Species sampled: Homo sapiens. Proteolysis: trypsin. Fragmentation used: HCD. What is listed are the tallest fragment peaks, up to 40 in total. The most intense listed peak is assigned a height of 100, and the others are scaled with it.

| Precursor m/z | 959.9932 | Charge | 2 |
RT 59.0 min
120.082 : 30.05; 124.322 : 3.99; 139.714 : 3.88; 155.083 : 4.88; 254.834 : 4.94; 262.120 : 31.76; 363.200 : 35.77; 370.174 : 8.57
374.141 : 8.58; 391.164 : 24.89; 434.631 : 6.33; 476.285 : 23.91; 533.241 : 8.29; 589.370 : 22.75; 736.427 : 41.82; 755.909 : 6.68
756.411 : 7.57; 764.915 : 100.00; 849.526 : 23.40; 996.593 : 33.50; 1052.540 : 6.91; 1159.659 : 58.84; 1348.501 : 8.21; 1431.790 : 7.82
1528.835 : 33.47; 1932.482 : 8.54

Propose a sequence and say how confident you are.
* FNEPGSQYFIFLLSTR (high, 99%)

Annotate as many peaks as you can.
* 120.082 = imm(F)
* 155.083 = internal PG
* 262.120 = b(2)
* 363.200 = y(3)
* 370.174 = internal PGSQ
* 374.141 = b(3)-NH3
* 391.164 = b(3)
* 476.285 = y(4)
* 533.241 = internal PGSQY
* 589.370 = y(5)
* 755.909 = y(13)-H2O²⁺
* 756.411 = y(13)-H2O²⁺+i
* 764.915 = y(13)²⁺
* 849.526 = y(7)
* 996.593 = y(8)
* 1159.659 = y(9)
* 1528.835 = y(13)

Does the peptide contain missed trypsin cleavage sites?
None present.

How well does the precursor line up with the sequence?
From the calculated m/z, 959.9885, an error of +4.9 ppm follows.

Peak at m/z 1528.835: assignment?
m/z 1528.835 is identified as y(13), representing the last 13 residues (PGSQYFIFLLSTR), charge 1+.

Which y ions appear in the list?
y3, y4, y5, y7, y8, y9 and y13.